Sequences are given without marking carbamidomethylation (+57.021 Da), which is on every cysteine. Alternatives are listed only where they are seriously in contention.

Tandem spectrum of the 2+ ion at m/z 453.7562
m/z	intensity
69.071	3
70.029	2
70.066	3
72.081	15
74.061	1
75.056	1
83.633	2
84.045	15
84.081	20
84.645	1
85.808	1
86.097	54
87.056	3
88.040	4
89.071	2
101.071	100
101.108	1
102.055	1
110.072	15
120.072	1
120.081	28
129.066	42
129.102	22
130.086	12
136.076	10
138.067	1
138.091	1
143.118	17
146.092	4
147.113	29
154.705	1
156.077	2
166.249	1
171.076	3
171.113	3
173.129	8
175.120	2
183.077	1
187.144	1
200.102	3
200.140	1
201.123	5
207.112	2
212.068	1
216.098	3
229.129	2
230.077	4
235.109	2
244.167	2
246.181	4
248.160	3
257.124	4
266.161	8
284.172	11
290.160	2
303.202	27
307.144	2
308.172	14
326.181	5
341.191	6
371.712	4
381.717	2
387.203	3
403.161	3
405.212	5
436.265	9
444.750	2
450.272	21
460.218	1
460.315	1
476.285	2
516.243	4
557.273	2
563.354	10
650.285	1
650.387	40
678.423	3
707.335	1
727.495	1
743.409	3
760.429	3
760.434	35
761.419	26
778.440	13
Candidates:
1) GAQSLFGVK (99%)
Mods: none
Elemental formula: C41H67N11O12
Theoretical neutral mass: 905.4971 Da
Explained intensity: 74%
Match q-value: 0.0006
Neutral mass: 905.498 Da
Fragment assignments:
mz,ion
72.081,Imm-V
84.045,Imm-Q-NH3
84.081,Imm-K-NH3
86.097,Imm-L/I
101.071,a2
101.108,Imm-K
120.081,Imm-F
129.066,b2
129.102,y1-H2O
130.086,y1-NH3
147.113,y1
173.129,internal SL-CO
200.102,internal AQ
201.123,internal SL
216.098,internal QS
229.129,a3
246.181,y2
257.124,b3
303.202,y3
405.212,internal SLFG
444.750,p-H2O++
450.272,y4
563.354,y5
650.387,y6
760.434,y7-H2O
761.419,y7-NH3
778.440,y7

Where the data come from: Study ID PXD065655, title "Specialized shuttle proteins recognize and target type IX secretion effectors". Sample origin: Flavobacterium johnsoniae. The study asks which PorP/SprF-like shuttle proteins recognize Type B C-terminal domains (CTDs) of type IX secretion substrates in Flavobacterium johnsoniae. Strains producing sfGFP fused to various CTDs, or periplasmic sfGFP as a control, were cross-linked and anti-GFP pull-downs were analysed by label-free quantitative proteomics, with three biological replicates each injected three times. Sample details: strain: CJ1827 (streptomycin-resistant derivative of ATCC 17061); material: cell lysate; medium: Casitone Yeast Extract (CYE); extract: anti-GFP co-immunoprecipitation after DSSO cross-linking. Peptides were produced with trypsin as the protease. The experiment used Q Exactive Plus as its mass spectrometer. Fragment peaks have been charge-reduced to 1+ wherever their charge could be determined.